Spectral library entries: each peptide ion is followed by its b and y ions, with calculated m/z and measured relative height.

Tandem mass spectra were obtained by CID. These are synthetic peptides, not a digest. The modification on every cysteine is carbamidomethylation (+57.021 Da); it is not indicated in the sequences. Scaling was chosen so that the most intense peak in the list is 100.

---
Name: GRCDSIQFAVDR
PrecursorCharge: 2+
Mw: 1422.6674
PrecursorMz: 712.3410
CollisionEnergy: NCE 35
x: [214.1299, 290.1459, 345.1554, 374.1605, 389.2143, 460.2514, 468.2509, 482.7189, 489.1874, 518.2375, 567.7717, 576.2195, 605.7797, 607.3198, 625.2852, 683.8303, 689.3035, 735.3784, 817.3621, 848.4625, 935.4945, 964.4305, 1035.4677, 1050.5215, 1134.5360, 1210.5521, 1249.5630]
h: [4, 5, 3, 4, 6, 14, 1, 3, 83, 4, 4, 5, 3, 22, 2, 4, 10, 18, 14, 12, 100, 11, 15, 12, 11, 19, 78]
ion: ["b2", "y2", "b6 2+", "b3", "y3", "y4", "y8 2+", "b8 2+", "b4", "b9 2+", "b10 2+", "b5", "y10 2+", "y5", "b11 2+", "y11 2+", "b6", "y6", "b7", "y7", "y8", "b8", "b9", "y9", "b10", "y10", "b11"]

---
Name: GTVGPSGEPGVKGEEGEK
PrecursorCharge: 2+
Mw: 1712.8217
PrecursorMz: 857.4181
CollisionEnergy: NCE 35
x: [333.1768, 412.2191, 462.2195, 499.2511, 515.2642, 556.2725, 591.2620, 648.2835, 651.8123, 685.3151, 691.3333, 700.3386, 719.8441, 728.8494, 776.3785, 778.3835, 782.3679, 784.3654, 828.9074, 839.3893, 875.4469, 932.4683, 938.4578, 1029.5211, 1066.5527, 1123.5742, 1158.5637, 1215.5852, 1252.6168, 1302.6172, 1381.6594, 1399.6699, 1438.6809, 1456.6914, 1567.7235]
h: [8, 1, 8, 2, 3, 1, 3, 22, 2, 13, 5, 41, 9, 91, 23, 40, 1, 2, 5, 23, 3, 3, 11, 100, 4, 2, 5, 10, 12, 2, 11, 11, 2, 5, 4]
ion: ["y3", "b5", "y4", "b6", "y10 2+", "b7", "y5", "y6", "y13 2+", "b8", "b15 2+", "y14 2+", "b16 2+", "y15 2+", "y7", "y16 2+", "b9", "b17 2+", "y17 2+", "b10", "y8", "y9", "b11", "y10", "b12", "b13", "y11", "y12", "b14", "y13", "b15", "y14", "b16", "y15", "b17"]

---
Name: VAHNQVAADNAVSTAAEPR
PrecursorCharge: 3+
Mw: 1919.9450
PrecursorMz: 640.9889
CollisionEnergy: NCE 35
x: [272.1717, 322.6718, 366.1878, 401.2143, 415.7220, 451.2405, 453.7250, 472.2514, 510.7465, 543.2885, 546.2651, 565.7755, 595.7993, 601.2940, 649.3416, 689.8391, 720.3787, 725.3577, 731.3682, 760.8762, 791.4158, 807.3975, 825.3975, 830.4366, 901.4738, 906.4428, 1091.5228, 1190.5913]
h: [43, 1, 3, 33, 3, 1, 3, 73, 7, 31, 77, 5, 100, 3, 1, 17, 3, 71, 96, 55, 3, 11, 93, 29, 1, 3, 7, 4]
ion: ["y2", "y6 2+", "y7 2+", "y3", "y8 2+", "y9 2+", "b9 2+", "y4", "b10 2+", "y5", "b11 2+", "y11 2+", "b12 2+", "y12 2+", "b6", "b14 2+", "b7", "b15 2+", "y7", "b16 2+", "b8", "y16 2+", "b17 2+", "y8", "y9", "b9", "b11", "b12"]

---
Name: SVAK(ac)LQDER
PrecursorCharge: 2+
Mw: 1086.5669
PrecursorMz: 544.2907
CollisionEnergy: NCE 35
x: [175.1190, 187.1077, 258.1448, 304.1616, 392.7136, 415.7220, 419.1885, 428.2504, 451.2405, 500.7747, 660.3311, 669.3930, 784.4199, 830.4366, 901.4738, 913.4625]
h: [5, 9, 5, 35, 1, 7, 26, 27, 100, 2, 60, 12, 15, 18, 42, 4]
ion: ["y1", "b2", "b3", "y2", "b7 2+", "y6 2+", "y3", "b4", "y7 2+", "y8 2+", "y5", "b6", "b7", "y6", "y7", "b8"]